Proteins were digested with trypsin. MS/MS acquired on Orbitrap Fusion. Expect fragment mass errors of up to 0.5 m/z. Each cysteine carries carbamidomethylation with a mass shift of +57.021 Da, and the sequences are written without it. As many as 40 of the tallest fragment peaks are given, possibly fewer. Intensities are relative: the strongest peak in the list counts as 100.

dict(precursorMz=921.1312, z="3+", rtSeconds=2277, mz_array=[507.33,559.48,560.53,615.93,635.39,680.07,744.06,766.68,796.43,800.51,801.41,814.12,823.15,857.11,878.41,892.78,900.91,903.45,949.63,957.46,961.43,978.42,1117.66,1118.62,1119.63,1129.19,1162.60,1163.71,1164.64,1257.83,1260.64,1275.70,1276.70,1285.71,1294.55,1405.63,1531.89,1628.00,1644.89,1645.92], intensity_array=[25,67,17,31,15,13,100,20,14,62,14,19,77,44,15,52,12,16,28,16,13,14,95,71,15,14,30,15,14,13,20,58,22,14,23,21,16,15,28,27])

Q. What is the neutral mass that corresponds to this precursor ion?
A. Subtract 1.00728 from the m/z and multiply the result by 3: 2760.372 Da.

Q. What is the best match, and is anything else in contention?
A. EIYNTDLEALIQQLPQEQQGQFR
How sure: 0.99

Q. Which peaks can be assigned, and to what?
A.
507.33 → y4
559.48 → y9 2+
615.93 → y10 2+
635.39 → y5
680.07 → y11 2+
744.06 → y12 2+
766.68 → b13 2+
800.51 → y13 2+
814.12 → b14-H2O 2+
823.15 → b14 2+
857.11 → y14 2+
892.78 → y15 2+
957.46 → y16 2+
961.43 → b8-NH3
978.42 → b8
1117.66 → y9
1118.62 → y9 isotope
1162.60 → b10
1163.71 → b10 isotope
1275.70 → b11
1276.70 → b11 isotope
1294.55 → b22 2+
1531.89 → b13
1644.89 → b14
1645.92 → b14 isotope

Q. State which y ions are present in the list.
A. y4, y5, y9, y10, y11, y12, y13, y14, y15 and y16.

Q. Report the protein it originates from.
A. Foldase (B2M23_20315, A0AAC9W4V7), residues 13 to 35.

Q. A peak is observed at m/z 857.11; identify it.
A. Identity of m/z 857.11: y14 2+ - the last 14 residues (LIQQLPQEQQGQFR), charge 2+.

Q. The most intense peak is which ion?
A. The signal at m/z 744.06 is annotated y12 2+: the last 12 residues (QQLPQEQQGQFR), charge 2+.